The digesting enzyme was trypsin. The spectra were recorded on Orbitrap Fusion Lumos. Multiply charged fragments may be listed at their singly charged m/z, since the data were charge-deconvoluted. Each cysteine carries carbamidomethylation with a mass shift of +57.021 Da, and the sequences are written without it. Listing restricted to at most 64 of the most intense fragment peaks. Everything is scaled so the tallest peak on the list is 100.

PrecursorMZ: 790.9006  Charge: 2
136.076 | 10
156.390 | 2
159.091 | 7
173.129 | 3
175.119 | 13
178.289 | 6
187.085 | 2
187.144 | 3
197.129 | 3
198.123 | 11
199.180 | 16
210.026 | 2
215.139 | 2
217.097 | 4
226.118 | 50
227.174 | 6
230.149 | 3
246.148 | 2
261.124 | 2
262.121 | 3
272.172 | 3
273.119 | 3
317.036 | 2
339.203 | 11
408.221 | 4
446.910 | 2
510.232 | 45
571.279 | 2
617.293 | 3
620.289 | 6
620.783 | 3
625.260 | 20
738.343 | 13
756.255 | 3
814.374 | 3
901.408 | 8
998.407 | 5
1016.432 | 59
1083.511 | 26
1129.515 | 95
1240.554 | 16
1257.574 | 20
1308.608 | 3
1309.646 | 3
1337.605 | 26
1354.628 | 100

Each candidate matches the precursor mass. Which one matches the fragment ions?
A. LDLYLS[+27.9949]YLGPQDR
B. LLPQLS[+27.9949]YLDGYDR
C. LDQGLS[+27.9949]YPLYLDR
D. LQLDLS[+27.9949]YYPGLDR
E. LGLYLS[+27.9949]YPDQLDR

The answer is B, LLPQLS[+27.9949]YLDGYDR. Matched ions (b and y): 1 for A, 10 for B, 1 for C, 1 for D and 1 for E.

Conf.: strong
What each peak is: 136.076 is imm(Y) | 175.119 is y1+ | 198.123 is int PQ-CO | 199.180 is a2+ | 226.118 is int PQ | 227.174 is b2+ | 273.119 is y2-NH3+ | 339.203 is int LPQ | 510.232 is y4+ | 617.293 is int PQLS[+27.9949]Y | 620.289 is y10-H2O++ | 620.783 is y10-NH3++ | 625.260 is y5+ | 738.343 is y6+ | 901.408 is y7+ | 1016.432 is y8+ | 1129.515 is y9+ | 1240.554 is y10-NH3+ | 1257.574 is y10+ | 1337.605 is y11-NH3+ | 1354.628 is y11+